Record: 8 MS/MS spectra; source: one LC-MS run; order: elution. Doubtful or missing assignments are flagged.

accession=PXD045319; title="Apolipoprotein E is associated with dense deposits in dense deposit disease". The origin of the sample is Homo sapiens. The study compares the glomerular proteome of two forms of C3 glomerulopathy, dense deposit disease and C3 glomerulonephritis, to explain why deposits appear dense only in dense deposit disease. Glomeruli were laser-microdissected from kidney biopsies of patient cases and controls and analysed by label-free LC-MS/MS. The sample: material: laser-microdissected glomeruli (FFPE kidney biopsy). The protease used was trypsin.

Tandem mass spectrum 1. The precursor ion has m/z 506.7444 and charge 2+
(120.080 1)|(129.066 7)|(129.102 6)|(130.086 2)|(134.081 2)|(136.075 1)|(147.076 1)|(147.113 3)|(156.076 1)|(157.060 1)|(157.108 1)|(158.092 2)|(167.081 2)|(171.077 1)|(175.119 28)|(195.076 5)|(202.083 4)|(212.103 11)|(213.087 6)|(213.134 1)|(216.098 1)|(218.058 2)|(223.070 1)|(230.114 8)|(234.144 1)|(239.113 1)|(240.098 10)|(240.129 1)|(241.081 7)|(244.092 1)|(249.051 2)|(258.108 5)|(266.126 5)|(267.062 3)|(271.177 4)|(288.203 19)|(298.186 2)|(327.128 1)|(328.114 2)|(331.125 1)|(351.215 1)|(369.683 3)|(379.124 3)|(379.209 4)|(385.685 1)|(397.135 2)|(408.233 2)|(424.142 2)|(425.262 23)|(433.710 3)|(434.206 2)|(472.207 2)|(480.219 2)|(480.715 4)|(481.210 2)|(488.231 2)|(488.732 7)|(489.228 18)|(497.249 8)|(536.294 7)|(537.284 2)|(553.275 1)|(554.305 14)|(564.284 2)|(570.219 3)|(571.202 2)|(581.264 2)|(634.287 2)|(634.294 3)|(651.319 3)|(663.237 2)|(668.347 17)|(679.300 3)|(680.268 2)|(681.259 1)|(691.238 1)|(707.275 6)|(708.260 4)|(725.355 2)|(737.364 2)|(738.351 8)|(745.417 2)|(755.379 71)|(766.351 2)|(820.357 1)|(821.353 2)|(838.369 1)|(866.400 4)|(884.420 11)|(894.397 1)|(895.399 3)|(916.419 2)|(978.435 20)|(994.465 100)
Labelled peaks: 157.108: y1-18; 158.092: y1-17; 175.119: y1; 202.083: int SN; 216.098: int NE-28; 230.114: a2; 240.098: b2-18; 241.081: b2-17; 244.092: int NE; 258.108: b2; 271.177: y2-17; 288.203: y2; 327.128: b3-18; 328.114: b3-17; 331.125: int Q[Deamidated]SN; 369.683: y6-17^2; 408.233: y3-17; 425.262: y3; 433.710: y7-18^2; 434.206: y7-17^2; 536.294: y4-18; 554.305: y4; 570.219: b5-18; 571.202: b5-17; 651.319: y5-17; 668.347: y5; 707.275: b6-18; 708.260: b6-17; 737.364: y6-18; 738.351: y6-17; 755.379: y6; 820.357: b7-18; 838.369: b7; 884.420: y7
Peptide call: QQ[Deamidated]SNEHLR
Confidence: 0.99
Theoretical neutral mass: 1011.4734 Da | Explained intensity: 50% | Organism: Homo sapiens | Measured neutral mass: 1011.474 Da

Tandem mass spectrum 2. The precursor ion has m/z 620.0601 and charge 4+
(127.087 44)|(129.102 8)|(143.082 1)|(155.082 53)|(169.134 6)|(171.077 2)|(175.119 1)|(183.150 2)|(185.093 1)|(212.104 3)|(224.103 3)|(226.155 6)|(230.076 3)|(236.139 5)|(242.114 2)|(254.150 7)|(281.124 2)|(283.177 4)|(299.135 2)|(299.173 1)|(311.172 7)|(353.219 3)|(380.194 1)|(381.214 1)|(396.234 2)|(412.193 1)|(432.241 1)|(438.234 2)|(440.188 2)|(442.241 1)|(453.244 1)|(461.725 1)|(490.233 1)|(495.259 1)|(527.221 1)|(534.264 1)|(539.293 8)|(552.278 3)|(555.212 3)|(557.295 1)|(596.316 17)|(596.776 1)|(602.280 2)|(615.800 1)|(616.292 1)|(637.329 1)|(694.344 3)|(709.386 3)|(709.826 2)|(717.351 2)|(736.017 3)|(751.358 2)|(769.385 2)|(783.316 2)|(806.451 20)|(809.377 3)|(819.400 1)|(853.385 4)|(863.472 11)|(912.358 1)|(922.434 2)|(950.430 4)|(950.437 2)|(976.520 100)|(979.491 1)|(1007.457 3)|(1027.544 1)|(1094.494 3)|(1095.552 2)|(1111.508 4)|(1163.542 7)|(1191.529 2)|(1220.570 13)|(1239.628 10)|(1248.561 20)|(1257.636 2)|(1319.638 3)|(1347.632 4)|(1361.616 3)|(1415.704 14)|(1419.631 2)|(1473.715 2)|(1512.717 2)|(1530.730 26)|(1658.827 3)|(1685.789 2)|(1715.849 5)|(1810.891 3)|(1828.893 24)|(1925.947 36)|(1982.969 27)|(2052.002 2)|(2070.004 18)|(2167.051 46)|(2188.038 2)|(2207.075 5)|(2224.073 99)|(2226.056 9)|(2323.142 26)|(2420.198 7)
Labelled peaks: 127.087: a2; 143.082: int P[Oxidation]G-28; 155.082: b2; 171.077: int P[Oxidation]G; 175.119: y1; 185.093: int PS; 224.103: int GPS-18; 226.155: a3; 236.139: b3-18; 242.114: int GPS; 254.150: b3; 283.177: a4; 299.135: int GPSG; 299.173: int P[Oxidation]GK; 311.172: b4; 381.214: int P[Oxidation]GPI; 432.241: y9^2; 438.234: int PVGPS; 442.241: y4; 495.259: b6; 534.264: b7-18; 539.293: y5; 552.278: b7; 557.295: y11^2; 596.316: y6; 602.280: b14-17^2; 615.800: parent-17^4; 736.017: b25^3; 751.358: b17^2; 806.451: y8; 819.400: b10; 863.472: y9; 976.520: y10; 1239.628: y13-18; 1257.636: y13; 1415.704: y15; 1512.717: y16-18; 1530.730: y16; 1658.827: y17; 1715.849: y18; 1810.891: y19-18; 1828.893: y19; 1925.947: y20; 1982.969: y21; 2052.002: y22-18; 2070.004: y22; 2167.051: y23; 2188.038: b25-18; 2224.073: y24; 2323.142: y25; 2420.198: y26
Peptide call: GPVGPSGPP[Oxidation]GKDGTSGHP[Oxidation]GPIGPP[Oxidation]GPR
Confidence: 0.70
Not ruled out: something unlisted (0.30)
Measured neutral mass: 2476.211 Da

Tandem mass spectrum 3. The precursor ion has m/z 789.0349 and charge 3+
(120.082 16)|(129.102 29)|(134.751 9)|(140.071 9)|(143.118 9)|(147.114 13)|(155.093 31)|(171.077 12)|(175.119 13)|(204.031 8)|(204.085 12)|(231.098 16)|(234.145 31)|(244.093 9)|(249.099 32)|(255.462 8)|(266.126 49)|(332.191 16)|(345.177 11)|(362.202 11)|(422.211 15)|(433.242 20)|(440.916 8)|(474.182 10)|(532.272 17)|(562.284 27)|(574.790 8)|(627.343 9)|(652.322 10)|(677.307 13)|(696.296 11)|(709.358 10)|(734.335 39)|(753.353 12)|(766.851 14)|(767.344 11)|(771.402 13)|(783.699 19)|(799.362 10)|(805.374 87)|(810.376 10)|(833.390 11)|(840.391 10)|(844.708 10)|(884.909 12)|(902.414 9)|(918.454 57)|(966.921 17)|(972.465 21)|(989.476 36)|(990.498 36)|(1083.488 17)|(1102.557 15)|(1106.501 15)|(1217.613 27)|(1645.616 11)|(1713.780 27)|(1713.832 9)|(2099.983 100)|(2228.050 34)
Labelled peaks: 129.102: y1-18; 147.114: y1; 234.145: y2; 249.099: b2-17; 266.126: b2; 345.177: y3-17; 362.202: y3; 422.211: b4; 433.242: y4; 562.284: y5; 652.322: b6; 677.307: y6; 709.358: b7; 734.335: y7; 766.851: b14^2; 833.390: y8; 840.391: b8; 902.414: b17^2; 966.921: b18^2; 1083.488: y10; 1713.780: y16; 2099.983: y20; 2228.050: y21
Peptide call: HQGVMVGMGQK[Methyl]DSYVGDEAQSK
Confidence: 0.70
Not ruled out: HQGVMVGMGQKD[Methyl]SYVGDEAQSK (0.15); something unlisted (0.15)
Positional isomers that this scan does not fully resolve.
Measured neutral mass: 2364.083 Da

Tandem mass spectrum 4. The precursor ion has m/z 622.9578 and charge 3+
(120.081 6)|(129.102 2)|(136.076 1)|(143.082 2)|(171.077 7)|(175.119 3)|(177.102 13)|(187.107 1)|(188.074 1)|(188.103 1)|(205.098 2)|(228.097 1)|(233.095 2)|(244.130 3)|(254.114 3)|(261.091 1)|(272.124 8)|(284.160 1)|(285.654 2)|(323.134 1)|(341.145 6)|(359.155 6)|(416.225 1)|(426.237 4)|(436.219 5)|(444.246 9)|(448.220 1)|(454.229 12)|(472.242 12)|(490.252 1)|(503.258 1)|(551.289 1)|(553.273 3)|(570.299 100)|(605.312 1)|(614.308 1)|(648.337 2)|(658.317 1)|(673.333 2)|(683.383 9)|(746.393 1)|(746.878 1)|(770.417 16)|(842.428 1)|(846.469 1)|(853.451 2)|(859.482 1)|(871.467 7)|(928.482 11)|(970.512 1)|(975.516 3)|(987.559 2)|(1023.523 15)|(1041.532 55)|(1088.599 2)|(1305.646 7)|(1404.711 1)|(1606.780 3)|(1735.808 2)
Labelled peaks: 175.119: y1; 233.095: a2; 261.091: b2; 846.469: y7; 975.516: y8; 1088.599: y9; 1305.646: y11; 1404.711: y12; 1606.780: y14; 1735.808: y15
Peptide call: MEDSVGC[Carbamidomethyl]LETAEEVK[Methyl]R
Confidence: 0.25
Not ruled out: MEDSVGC[Carbamidomethyl]LETAE[Methyl]EVKR (0.05); MEDSVGC[Carbamidomethyl]LETAEE[Methyl]VKR (0.05); something unlisted (0.65)
Positional isomers that this scan does not fully resolve.
Measured neutral mass: 1865.852 Da

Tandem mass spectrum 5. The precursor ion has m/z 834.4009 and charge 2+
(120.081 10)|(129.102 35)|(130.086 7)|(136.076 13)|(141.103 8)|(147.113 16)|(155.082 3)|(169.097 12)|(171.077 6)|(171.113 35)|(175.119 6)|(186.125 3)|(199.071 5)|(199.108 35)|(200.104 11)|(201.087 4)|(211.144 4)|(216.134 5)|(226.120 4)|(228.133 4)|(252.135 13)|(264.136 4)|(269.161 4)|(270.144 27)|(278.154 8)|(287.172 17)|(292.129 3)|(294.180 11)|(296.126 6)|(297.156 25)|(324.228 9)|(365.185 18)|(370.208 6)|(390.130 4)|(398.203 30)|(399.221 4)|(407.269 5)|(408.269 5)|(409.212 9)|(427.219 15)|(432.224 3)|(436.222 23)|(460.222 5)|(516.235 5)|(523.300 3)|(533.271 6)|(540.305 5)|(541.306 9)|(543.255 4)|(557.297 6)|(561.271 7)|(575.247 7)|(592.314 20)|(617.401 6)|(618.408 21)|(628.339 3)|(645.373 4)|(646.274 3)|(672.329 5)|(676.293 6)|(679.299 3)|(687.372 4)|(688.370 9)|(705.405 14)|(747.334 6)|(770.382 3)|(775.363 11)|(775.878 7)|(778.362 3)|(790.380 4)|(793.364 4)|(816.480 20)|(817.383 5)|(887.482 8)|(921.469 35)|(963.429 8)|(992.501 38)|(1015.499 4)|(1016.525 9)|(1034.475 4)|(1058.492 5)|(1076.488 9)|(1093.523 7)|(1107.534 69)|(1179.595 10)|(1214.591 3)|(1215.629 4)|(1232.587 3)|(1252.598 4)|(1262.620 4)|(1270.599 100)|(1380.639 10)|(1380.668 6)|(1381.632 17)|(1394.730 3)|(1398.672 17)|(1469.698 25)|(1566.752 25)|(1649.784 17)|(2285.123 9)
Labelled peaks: 129.102: y1-18; 130.086: y1-17; 136.076: immonium Y; 141.103: int PA-28; 147.113: y1; 169.097: int PA; 171.113: a2; 199.108: b2; 200.104: int AQ; 228.133: int K[Formyl]A; 252.135: b3-18; 264.136: int QY-28; 270.144: b3; 278.154: y2; 292.129: int QY; 297.156: int PAQ; 365.185: y3; 370.208: a4; 398.203: b4; 399.221: int ELK[Formyl]; 409.212: y7-17^2; 436.222: y4; 460.222: int PAQY; 533.271: a5; 543.255: b5-18; 561.271: b5; 575.247: int PAQYD; 592.314: y5; 676.293: b6; 688.370: y6-17; 705.405: y6; 747.334: b7; 775.363: y14-17^2; 921.469: y8; 992.501: y9; 1058.492: b10-18; 1076.488: b10; 1107.534: y10; 1232.587: b11; 1252.598: y11-18; 1270.599: y11; 1380.639: y12-18; 1381.632: y12-17; 1398.672: y12; 1469.698: y13; 1566.752: y14
Peptide call: TPAQYDASELK[Formyl]ASMK
Confidence: 0.90
Theoretical neutral mass: 1666.7872 Da | Explained intensity: 69% | Measured neutral mass: 1666.787 Da

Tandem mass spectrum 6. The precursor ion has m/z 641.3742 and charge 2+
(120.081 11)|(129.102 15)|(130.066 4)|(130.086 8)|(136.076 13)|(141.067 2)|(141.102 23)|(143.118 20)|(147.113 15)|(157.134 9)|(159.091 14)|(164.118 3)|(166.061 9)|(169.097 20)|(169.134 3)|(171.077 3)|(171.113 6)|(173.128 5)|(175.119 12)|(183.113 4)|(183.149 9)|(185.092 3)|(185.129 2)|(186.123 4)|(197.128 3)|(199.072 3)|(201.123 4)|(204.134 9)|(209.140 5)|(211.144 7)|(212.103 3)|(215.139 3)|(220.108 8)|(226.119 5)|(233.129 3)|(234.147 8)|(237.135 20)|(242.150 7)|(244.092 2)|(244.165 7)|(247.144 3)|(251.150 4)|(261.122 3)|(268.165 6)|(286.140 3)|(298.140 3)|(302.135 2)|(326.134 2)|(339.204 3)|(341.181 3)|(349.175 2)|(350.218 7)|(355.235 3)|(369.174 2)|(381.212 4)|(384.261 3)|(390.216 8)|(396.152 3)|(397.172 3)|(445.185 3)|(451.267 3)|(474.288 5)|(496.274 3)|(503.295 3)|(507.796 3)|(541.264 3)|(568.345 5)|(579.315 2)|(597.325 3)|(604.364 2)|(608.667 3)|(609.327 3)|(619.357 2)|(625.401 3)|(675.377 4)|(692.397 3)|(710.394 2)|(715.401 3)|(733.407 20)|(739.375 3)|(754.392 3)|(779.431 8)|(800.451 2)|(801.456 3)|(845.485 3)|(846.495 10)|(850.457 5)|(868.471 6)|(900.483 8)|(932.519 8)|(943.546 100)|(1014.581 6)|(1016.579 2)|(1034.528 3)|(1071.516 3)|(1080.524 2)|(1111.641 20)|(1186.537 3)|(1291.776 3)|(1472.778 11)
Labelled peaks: 129.102: y1-18; 130.086: y1-17; 143.118: a2; 147.113: y1; 171.113: b2; 234.147: y2; 268.165: b3; 339.204: b4; 496.274: int PIEK[Formyl]; 507.796: y9^2; 597.325: int PIEK[Formyl]T; 604.364: y5; 715.401: y6-18; 733.407: y6; 846.495: y7; 943.546: y8; 1014.581: y9; 1111.641: y10
Peptide call: GLPAPIEK[Formyl]TISK
Confidence: 0.85
Not ruled out: something unlisted (0.15)
Theoretical neutral mass: 1280.7340 Da | Explained intensity: 37% | Organism: Homo sapiens | Measured neutral mass: 1280.734 Da

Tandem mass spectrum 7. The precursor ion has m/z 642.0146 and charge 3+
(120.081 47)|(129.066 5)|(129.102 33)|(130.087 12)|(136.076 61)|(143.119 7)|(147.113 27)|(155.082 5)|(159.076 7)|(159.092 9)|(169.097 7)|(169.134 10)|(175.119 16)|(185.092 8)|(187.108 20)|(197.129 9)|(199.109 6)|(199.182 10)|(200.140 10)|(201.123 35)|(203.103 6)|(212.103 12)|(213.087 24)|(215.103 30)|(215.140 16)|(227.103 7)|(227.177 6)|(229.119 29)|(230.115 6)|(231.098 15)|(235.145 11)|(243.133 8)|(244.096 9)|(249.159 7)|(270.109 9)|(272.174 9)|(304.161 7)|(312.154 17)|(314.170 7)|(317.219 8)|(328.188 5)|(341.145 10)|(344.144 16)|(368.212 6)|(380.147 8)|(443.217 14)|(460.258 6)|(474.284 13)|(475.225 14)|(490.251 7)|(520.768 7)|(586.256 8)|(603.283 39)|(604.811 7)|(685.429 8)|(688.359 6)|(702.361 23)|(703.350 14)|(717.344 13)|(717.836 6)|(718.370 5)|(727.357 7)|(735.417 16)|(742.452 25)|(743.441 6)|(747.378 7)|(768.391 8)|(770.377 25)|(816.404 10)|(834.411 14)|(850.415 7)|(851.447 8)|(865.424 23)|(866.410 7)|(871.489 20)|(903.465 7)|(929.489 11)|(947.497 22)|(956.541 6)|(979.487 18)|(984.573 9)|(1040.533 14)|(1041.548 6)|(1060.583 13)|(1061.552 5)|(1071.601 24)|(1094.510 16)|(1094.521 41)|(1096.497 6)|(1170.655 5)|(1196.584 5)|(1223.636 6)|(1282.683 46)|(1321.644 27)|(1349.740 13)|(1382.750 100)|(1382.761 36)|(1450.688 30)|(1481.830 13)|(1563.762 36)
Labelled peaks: 129.102: y1-18; 130.087: y1-17; 147.113: y1; 187.108: a2; 215.103: b2; 312.154: int VPD; 314.170: b3; 328.188: int VEV; 341.145: int GPEG; 344.144: int DVE; 443.217: b4; 685.429: y6; 742.452: y7; 871.489: y8; 984.573: y9; 1071.601: y10; 1170.655: y11; 1382.750: y13; 1481.830: y14
Peptide call: VDVEVPDVSLEGPEGK[Methyl]LK
Confidence: 0.70
Not ruled out: VDVEVPDVSLEGPE[Methyl]GKLK (0.20)
Positional isomers that this scan does not fully resolve.
Organism: Homo sapiens | Measured neutral mass: 1923.022 Da

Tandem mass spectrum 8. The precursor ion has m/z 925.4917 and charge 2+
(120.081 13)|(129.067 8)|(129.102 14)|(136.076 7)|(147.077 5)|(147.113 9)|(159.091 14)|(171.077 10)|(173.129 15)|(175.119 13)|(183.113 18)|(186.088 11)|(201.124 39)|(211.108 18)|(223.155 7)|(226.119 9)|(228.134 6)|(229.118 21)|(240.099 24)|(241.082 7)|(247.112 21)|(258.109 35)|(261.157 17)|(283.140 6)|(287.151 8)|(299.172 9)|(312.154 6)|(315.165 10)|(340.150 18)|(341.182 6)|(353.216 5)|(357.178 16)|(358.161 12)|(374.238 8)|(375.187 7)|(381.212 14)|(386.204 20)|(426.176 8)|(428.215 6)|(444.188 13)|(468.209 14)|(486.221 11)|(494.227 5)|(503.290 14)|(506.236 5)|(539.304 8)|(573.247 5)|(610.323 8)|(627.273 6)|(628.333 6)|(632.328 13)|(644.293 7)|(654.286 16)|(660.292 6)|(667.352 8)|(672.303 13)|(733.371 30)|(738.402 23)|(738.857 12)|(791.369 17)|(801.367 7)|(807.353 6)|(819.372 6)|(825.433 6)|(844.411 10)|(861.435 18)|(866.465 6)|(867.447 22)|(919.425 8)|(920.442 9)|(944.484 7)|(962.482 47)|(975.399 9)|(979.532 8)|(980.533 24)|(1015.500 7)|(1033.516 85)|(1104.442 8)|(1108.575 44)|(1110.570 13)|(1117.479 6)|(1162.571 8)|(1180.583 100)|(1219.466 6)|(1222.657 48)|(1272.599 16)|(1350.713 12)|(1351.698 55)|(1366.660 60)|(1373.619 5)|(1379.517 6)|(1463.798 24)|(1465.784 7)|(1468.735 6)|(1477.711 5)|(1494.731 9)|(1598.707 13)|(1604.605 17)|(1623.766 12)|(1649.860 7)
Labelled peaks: 173.129: a2; 175.119: y1; 183.113: b2-18; 201.124: b2; 299.172: int NAL; 315.165: b3; 386.204: b4; 428.215: int NALE; 539.304: y4; 610.323: b6-18; 628.333: b6; 738.402: y6; 825.433: y14^2; 866.465: y15-17^2; 867.447: y7; 980.533: y8; 1222.657: y10; 1351.698: y11; 1649.860: y14
Peptide call: TVNALEIELQ[Deamidated]AQHNLR
Confidence: 0.98
Theoretical neutral mass: 1848.9694 Da | Explained intensity: 23% | Measured neutral mass: 1848.969 Da